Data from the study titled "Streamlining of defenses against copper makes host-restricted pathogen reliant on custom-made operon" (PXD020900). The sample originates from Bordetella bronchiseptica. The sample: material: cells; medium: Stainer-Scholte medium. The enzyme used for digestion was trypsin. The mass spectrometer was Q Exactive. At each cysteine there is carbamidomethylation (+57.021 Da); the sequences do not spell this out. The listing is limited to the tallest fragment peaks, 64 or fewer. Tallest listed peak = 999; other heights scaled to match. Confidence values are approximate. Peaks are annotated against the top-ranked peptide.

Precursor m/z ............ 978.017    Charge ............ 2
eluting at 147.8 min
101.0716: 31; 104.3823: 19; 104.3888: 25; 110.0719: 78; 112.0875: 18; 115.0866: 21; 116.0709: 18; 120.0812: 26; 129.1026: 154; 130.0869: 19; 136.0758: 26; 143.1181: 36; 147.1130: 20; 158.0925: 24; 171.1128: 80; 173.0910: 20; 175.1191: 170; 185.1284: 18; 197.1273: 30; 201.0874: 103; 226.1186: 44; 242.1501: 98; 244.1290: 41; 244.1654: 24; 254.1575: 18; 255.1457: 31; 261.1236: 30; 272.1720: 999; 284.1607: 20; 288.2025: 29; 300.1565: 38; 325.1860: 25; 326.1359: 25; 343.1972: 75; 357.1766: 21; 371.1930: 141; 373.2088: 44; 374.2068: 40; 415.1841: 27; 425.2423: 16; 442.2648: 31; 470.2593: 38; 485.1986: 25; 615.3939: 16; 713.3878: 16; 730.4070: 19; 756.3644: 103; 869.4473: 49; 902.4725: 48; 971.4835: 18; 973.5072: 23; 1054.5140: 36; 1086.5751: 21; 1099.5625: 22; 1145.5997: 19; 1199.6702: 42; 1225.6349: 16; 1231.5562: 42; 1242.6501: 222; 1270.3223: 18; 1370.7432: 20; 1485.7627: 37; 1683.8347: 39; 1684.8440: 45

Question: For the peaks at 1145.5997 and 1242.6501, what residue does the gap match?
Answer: With a residue mass of 97.0528, proline (P) matches the gap of 97.0504.

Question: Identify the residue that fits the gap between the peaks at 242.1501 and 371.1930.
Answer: The residue matching the gap of 129.0429 is glutamate (E), residue mass 129.0426.

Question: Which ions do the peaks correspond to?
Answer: [(175.12, "y1"), (272.17, "y2"), (756.36, "y7"), (869.45, "y8"), (1145.60, "y10"), (1242.65, "y11"), (1370.74, "y12"), (1485.76, "y13"), (171.11, "b2"), (242.15, "b3"), (371.19, "b4"), (470.26, "b5"), (713.39, "b7"), (973.51, "b9"), (1086.58, "b10"), (1199.67, "b11"), (158.09, "y1-NH3"), (255.15, "y2-NH3"), (143.12, "a2"), (343.20, "a4"), (442.26, "a5"), (173.09, "internal-AE-CO"), (185.13, "internal-LA"), (201.09, "internal-AE"), (244.13, "internal-DK"), (261.12, "internal-PY"), (300.16, "internal-AEV"), (374.21, "internal-PYI"), (415.18, "internal-AEVD"), (485.20, "internal-PSAND"), (112.09, "Imm-R-NH3"), (136.08, "Imm-Y")]

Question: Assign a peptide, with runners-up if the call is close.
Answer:
- GLAEVDKPYILPSANDPR: 99%

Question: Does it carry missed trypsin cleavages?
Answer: There are none.

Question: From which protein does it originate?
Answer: ATP-grasp domain-containing protein (BB0126, A0A0H3LHL9), residues 44 to 61.

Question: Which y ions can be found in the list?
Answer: y1, y2, y7, y8, y10, y11, y12 and y13.

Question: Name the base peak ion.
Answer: It is y2 at m/z 272.1720: the last 2 residues (PR), charge 1+.